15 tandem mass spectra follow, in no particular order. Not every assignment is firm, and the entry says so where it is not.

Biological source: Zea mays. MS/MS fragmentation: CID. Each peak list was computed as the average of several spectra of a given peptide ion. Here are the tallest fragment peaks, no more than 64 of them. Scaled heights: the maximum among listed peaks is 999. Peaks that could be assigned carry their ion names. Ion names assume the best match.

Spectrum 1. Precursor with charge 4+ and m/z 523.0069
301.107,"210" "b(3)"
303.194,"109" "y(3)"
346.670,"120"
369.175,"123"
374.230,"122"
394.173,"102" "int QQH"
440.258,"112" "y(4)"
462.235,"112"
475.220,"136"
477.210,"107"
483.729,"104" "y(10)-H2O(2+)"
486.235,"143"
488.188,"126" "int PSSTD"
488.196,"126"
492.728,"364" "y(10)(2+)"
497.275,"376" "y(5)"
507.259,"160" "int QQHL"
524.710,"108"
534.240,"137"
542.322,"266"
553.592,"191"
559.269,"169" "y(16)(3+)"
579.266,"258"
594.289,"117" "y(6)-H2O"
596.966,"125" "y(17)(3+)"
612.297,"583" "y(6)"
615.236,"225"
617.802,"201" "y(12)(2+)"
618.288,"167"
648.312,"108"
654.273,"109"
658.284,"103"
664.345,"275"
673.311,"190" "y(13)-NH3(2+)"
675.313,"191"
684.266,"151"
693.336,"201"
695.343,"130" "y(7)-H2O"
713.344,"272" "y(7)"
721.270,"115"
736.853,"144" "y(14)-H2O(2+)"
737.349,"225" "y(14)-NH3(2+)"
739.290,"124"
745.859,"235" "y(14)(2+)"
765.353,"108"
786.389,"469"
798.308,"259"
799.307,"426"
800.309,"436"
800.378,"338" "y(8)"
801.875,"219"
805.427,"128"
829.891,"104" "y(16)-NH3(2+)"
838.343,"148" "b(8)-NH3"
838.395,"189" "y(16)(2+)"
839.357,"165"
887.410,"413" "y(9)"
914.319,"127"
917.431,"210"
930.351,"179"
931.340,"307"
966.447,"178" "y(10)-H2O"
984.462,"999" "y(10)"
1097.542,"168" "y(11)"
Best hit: N[Deamidated]GQLGQQQHLPSSTDGHGVK (0.90); NGQ[Deamidated]LGQQQHLPSSTDGHGVK (0.10)
Modified residues: deamidation on N1
Explained intensity: 49%
Order not shown by the fragments: N1-Q3, G5-Q6, G18-K20

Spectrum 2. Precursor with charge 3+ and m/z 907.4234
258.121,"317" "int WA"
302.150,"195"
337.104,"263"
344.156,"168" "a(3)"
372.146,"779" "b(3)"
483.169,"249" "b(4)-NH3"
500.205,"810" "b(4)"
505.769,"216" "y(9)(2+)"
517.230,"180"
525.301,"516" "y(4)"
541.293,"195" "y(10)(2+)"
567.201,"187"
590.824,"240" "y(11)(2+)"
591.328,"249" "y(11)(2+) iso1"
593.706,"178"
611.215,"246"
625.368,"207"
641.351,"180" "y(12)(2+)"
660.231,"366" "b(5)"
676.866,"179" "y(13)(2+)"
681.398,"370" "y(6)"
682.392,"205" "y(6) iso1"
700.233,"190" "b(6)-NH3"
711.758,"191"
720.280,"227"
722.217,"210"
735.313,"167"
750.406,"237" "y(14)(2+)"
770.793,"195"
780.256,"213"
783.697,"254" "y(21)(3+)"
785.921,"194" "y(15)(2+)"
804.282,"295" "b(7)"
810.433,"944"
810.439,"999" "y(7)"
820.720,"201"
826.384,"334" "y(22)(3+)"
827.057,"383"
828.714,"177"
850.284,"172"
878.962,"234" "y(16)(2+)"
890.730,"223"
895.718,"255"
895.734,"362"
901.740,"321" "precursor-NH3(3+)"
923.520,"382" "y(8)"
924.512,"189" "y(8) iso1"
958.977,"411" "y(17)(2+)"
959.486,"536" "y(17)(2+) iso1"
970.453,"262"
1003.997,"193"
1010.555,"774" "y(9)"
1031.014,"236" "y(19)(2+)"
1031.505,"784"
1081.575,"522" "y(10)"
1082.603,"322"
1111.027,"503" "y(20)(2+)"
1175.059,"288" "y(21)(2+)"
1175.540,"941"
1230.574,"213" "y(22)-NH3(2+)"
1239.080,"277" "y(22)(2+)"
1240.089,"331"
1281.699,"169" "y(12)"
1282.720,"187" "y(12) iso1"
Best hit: N[Deamidated]QQQC[Carbamidomethyl]GSC[Carbamidomethyl]WAFATVASIEGVHQIK (0.75); NQ[Deamidated]QQC[Carbamidomethyl]GSC[Carbamidomethyl]WAFATVASIEGVHQIK (0.20)

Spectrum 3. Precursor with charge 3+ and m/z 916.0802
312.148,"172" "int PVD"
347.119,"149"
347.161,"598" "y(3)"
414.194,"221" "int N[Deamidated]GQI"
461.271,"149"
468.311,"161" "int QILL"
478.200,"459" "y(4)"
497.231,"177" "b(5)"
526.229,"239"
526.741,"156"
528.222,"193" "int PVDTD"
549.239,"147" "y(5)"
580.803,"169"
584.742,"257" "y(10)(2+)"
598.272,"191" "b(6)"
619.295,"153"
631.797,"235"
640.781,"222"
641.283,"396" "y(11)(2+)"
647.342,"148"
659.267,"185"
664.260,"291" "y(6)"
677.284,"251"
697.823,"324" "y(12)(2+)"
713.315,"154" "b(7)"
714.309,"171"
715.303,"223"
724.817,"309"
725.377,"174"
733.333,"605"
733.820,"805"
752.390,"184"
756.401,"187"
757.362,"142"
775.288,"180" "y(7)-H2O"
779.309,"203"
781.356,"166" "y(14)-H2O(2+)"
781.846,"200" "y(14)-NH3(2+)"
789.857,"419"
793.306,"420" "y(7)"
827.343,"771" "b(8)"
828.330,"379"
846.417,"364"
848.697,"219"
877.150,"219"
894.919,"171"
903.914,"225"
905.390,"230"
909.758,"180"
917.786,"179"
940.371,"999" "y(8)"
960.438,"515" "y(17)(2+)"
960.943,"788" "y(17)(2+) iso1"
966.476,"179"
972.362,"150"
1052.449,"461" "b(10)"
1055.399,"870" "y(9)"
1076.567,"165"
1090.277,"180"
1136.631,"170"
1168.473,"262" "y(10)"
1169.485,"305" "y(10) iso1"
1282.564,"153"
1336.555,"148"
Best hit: NAPVDTDNPQN[Deamidated]GQILLDFEDAMGDR (0.75); NAPVDTDNPQNGQ[Deamidated]ILLDFEDAMGDR (0.15)

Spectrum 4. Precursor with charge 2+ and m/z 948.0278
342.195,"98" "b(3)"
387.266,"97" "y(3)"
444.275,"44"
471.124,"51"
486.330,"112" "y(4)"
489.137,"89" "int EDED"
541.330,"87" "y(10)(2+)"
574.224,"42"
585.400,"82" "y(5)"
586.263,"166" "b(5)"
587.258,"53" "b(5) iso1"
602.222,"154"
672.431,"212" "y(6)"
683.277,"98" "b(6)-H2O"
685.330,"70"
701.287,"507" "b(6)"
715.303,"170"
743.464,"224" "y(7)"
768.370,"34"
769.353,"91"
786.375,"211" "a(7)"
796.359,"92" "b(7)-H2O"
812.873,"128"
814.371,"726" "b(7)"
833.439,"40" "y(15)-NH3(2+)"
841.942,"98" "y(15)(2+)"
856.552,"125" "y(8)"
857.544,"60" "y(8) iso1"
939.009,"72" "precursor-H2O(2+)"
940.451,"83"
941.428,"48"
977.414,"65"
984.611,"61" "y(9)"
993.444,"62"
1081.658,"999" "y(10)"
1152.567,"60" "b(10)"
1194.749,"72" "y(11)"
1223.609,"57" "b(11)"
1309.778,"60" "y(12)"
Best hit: LVEDEDLPQLASVVVLR (0.99)
Modified residues: none
Explained intensity: 81%
Order not shown by the fragments: L1-V2, D4-E5, V15-R17

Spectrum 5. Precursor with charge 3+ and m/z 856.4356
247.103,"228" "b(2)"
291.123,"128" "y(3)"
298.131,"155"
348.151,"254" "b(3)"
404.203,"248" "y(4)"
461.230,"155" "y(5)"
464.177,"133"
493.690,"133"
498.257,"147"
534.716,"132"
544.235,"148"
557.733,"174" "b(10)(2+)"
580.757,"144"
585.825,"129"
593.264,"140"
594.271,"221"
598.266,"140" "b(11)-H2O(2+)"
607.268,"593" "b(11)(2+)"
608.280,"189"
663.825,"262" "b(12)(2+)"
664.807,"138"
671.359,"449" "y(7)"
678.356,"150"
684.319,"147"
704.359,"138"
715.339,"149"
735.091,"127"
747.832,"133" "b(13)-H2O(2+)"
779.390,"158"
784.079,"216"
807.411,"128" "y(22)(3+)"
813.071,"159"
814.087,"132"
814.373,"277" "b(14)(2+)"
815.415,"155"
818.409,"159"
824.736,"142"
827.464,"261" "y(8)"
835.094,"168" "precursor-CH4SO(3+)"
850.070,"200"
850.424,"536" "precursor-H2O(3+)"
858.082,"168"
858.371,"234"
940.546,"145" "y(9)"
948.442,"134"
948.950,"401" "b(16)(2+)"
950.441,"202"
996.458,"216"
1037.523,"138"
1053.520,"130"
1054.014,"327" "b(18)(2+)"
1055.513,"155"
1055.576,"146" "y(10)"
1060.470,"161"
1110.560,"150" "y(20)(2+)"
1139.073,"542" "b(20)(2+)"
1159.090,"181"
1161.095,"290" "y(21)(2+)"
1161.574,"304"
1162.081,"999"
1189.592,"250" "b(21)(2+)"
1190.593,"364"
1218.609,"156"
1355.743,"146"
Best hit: M[Oxidation]VTDGTENHLVLWDLRPLGLTGN (0.99)
Modified residues: oxidation on M1
Explained intensity: 46%
Order not shown by the fragments: D4-L10, P17-L18, G22-N23

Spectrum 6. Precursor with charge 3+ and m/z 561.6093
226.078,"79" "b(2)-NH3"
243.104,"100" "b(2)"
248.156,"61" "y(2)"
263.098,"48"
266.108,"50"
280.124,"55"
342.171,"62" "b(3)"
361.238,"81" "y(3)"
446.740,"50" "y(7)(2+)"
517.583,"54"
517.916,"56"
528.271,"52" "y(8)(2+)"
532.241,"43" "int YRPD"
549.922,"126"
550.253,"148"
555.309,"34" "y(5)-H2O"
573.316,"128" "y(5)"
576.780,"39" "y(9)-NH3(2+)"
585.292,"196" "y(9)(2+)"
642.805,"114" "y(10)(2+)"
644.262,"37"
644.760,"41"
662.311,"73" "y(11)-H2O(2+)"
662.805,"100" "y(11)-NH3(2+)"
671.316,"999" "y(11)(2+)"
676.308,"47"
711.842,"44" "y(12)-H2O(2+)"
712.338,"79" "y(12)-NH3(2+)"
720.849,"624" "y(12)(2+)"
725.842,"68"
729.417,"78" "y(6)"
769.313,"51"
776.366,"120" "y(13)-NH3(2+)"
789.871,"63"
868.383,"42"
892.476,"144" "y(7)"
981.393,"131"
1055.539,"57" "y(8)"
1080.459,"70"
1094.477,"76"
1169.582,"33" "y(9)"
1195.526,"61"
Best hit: NQVGDNYYRPDLTK (0.99)
Modified residues: none
Explained intensity: 73%
Order not shown by the fragments: N1-Q2, P10-D11, T13-K14

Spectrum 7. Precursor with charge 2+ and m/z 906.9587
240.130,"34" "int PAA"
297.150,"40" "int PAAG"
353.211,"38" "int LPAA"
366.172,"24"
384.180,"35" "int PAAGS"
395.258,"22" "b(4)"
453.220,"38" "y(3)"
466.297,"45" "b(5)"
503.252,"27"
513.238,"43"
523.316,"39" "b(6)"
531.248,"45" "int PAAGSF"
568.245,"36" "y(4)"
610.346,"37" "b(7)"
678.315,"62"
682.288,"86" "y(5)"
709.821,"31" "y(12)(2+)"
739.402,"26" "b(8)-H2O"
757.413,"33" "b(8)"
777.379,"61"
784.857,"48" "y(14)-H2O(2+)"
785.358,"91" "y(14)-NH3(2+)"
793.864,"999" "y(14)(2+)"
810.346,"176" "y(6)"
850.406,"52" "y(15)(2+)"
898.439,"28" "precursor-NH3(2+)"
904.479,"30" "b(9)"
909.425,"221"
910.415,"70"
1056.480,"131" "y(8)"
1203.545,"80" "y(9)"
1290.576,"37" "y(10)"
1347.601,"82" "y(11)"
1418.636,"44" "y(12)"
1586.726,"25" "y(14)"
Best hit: LLPAAGSFFVQNDMFR (0.99)
Modified residues: none
Explained intensity: 83%
Order not shown by the fragments: P3-A4, M14-R16

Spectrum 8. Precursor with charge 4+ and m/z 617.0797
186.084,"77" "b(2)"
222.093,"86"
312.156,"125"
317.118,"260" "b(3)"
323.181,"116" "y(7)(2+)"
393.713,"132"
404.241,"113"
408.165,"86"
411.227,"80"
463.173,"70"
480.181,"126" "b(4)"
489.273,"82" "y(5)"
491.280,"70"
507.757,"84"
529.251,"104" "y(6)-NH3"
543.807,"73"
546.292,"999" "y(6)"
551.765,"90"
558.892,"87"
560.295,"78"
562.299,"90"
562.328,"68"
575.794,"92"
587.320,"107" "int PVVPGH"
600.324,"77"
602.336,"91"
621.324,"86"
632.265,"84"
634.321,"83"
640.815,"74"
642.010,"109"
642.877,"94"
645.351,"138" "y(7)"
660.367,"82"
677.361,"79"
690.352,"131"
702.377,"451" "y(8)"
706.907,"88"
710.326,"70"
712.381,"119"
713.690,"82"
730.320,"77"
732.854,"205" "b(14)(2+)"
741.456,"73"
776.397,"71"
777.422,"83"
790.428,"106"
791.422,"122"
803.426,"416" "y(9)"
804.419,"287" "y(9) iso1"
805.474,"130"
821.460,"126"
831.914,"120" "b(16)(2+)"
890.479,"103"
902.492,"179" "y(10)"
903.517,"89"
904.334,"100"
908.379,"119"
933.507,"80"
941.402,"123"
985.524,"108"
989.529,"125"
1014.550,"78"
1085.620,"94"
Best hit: NAMYPVVPGHEIVGVVTGVGGGVTR (0.90)
Modified residues: none
Explained intensity: 44%
Order not shown by the fragments: N1-A2, P5-G14, G21-R25

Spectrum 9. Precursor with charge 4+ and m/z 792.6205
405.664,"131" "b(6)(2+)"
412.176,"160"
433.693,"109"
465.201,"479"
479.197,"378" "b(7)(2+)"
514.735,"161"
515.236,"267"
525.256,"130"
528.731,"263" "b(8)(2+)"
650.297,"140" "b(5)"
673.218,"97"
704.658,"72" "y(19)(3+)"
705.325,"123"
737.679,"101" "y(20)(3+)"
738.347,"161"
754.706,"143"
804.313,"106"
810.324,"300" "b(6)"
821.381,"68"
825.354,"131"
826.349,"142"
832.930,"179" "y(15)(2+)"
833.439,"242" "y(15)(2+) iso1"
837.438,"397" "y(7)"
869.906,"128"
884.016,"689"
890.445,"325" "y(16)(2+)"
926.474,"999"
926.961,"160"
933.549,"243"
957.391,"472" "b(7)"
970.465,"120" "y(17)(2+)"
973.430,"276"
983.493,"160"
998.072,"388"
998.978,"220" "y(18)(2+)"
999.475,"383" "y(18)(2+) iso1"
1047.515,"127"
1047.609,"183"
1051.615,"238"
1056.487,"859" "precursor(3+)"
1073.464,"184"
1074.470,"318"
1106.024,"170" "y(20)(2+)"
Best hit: LHFHDC[Carbamidomethyl]FVN[Deamidated]GC[Carbamidomethyl]DGSVLLDDKPFFIGEK (0.90)
Modified residues: carbamidomethylation on C6, deamidation on N9 and carbamidomethylation on C11
Explained intensity: 43%
Order not shown by the fragments: L1-D5, G13-K20, P21-K27

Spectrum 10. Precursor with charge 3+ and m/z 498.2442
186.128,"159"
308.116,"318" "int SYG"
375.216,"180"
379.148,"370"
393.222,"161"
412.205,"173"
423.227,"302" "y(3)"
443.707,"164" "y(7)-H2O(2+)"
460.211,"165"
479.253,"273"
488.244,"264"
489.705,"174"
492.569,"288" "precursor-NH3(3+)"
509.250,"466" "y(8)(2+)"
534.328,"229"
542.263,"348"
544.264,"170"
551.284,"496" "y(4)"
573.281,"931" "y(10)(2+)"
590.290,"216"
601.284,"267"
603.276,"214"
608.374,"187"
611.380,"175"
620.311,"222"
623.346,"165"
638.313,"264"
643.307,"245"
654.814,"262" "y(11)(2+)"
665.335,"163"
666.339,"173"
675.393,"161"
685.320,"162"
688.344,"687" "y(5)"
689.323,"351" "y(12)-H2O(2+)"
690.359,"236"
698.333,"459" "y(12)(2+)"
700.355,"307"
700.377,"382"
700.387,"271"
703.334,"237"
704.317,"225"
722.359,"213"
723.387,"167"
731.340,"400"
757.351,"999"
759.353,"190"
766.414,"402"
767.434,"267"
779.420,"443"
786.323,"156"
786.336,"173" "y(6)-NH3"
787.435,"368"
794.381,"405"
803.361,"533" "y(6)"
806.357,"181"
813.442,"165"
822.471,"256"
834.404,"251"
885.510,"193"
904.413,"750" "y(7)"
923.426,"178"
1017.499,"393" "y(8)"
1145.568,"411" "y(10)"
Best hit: PSYGALTDHQFTR (0.99)
Modified residues: none
Explained intensity: 36%
Order not shown by the fragments: G4-A5, F11-R13

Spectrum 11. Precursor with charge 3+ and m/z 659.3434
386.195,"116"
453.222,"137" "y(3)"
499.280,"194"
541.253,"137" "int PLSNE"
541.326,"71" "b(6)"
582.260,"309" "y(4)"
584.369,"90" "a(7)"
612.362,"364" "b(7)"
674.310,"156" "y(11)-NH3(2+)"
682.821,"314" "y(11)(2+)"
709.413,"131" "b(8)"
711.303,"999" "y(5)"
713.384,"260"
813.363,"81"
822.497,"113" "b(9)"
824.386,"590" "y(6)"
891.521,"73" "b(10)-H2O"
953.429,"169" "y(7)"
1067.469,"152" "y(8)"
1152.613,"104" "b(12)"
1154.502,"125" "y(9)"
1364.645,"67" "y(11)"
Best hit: LLISGGAPLSNEIEEFMR (0.99)
Modified residues: none
Explained intensity: 86%
Order not shown by the fragments: L1-G6, F16-R18

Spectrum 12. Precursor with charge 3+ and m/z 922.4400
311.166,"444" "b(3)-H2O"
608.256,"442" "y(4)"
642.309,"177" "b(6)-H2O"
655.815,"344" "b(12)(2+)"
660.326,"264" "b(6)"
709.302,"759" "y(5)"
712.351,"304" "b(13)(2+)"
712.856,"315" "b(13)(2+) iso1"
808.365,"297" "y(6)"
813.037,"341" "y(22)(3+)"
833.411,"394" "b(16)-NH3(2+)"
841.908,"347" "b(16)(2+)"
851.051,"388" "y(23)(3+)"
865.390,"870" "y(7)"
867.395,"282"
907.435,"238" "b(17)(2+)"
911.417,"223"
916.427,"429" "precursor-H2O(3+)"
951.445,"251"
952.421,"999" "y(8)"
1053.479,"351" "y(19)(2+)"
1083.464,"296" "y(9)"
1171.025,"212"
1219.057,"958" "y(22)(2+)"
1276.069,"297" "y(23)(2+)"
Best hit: LTNPSFGDLN[Deamidated]HLISATMSGVTC[Carbamidomethyl]C[Carbamidomethyl]LR (0.90)
Modified residues: deamidation on N10, carbamidomethylation on C22 and carbamidomethylation on C23
Explained intensity: 91%
Order not shown by the fragments: L1-T2, P4-F6, G7-L12, S14-T16, C22-R25

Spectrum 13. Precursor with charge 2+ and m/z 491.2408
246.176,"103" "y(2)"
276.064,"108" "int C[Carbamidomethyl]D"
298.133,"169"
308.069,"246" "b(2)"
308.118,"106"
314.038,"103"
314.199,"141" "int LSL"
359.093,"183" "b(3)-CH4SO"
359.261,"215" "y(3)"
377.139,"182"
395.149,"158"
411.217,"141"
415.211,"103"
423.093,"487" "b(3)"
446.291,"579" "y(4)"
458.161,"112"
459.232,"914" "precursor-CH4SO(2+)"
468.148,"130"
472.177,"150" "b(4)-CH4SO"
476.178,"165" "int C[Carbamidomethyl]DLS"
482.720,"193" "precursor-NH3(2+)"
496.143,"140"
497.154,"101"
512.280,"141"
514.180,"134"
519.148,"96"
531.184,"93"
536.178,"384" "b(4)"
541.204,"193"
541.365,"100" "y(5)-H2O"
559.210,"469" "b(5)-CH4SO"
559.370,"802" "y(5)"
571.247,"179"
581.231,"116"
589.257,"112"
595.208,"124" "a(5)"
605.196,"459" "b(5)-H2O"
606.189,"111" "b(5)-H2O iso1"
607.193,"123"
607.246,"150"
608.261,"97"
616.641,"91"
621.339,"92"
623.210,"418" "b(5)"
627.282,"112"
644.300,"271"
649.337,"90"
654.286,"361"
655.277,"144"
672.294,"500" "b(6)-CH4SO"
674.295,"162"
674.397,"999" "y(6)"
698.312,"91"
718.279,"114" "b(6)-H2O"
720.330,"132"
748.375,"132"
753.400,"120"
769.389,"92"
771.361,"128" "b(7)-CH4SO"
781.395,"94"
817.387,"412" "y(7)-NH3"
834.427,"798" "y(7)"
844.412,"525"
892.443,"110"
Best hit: M[Oxidation]C[Carbamidomethyl]DLSLVK (0.99)
Modified residues: oxidation on M1 and carbamidomethylation on C2
Explained intensity: 63%
Order not shown by the fragments: V7-K8

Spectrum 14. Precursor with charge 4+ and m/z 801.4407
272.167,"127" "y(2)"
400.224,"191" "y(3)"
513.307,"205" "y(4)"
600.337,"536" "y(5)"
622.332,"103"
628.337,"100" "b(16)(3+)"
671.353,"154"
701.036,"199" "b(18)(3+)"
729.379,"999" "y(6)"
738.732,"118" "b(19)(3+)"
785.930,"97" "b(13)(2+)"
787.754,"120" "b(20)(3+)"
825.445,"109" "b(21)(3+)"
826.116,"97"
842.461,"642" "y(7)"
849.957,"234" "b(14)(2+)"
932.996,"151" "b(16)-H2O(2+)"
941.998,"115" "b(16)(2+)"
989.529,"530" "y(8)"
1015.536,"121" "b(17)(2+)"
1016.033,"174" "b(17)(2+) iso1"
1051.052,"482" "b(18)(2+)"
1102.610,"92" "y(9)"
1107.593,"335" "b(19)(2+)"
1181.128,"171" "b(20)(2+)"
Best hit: LIIQHDYPLHIVQQPSFAIFIESLQPR (0.90)
Modified residues: none
Explained intensity: 94%
Order not shown by the fragments: L1-Q13, P15-S16, P26-R27

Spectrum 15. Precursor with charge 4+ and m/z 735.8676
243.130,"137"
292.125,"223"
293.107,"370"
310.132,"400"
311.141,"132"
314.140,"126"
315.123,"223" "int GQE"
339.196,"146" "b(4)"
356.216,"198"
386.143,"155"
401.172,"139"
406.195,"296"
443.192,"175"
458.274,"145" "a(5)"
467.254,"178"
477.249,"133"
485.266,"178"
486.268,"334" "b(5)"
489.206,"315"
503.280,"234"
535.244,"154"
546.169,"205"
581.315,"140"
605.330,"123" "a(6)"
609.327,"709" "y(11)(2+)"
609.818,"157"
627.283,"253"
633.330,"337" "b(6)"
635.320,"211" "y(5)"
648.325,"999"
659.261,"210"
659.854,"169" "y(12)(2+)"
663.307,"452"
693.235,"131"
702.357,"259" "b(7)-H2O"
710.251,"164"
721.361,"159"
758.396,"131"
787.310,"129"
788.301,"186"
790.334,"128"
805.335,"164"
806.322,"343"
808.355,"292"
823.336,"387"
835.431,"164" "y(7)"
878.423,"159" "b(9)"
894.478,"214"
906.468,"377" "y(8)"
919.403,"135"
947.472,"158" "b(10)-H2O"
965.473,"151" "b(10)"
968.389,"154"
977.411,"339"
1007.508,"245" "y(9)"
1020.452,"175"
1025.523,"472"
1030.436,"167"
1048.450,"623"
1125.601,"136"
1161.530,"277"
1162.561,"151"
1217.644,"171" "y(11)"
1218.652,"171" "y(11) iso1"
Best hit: PAGLFFSTGSQGGGQETTPLTAVTQLTHH (0.90)
Modified residues: none
Explained intensity: 28%
Order not shown by the fragments: P1-L4, S7-G9, Q11-T17, P19-L20, V23-T24, Q25-H29